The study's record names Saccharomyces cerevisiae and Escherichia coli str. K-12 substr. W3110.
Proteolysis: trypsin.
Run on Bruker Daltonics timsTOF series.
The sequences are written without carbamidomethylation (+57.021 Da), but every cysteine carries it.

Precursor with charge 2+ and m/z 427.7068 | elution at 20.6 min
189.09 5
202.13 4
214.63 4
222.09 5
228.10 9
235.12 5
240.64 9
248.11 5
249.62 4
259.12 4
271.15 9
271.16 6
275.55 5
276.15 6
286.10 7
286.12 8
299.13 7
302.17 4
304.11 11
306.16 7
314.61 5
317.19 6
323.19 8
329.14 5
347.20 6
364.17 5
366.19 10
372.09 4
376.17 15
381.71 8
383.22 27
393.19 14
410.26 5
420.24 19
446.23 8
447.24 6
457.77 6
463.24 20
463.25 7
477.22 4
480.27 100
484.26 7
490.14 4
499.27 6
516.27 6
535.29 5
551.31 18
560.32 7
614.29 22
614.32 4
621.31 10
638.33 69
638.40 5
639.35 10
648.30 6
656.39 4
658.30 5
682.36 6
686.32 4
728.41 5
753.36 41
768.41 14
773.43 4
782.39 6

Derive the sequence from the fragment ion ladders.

From precursor m/z 427.7068 and charge 2+, the neutral mass comes to 853.399 Da.

y series, reading in from the C-terminus, initial value water plus a proton (19.018):
y ion 383.22: +364.20 = an unresolved gap
y ion 480.27: +97.05 = P
y ion 551.31: +71.04 = A
y ion 638.33: +87.02 = S
y ion 753.36: +115.03 = D
Step from the final y ion to the whole peptide (MH+): 101.05 = T

Together the steps give TDSAP[gap 364.20], with each open stretch written as its mass.

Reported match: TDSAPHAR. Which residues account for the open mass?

Gap 364.20 -> HAR (364.197)
Whole peptide: calculated 853.404 Da, measured 853.399.

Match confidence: very strong
Fragment assignments: 189.09 a_2, 240.64 y_4 2+, 286.10 b_3-H2O, 304.11 b_3, 366.19 y_3-NH3, 383.22 y_3, 393.19 internal SAPH, 463.24 y_4-NH3, 480.27 y_4, 551.31 y_5, 621.31 y_6-NH3, 638.33 y_6, 753.36 y_7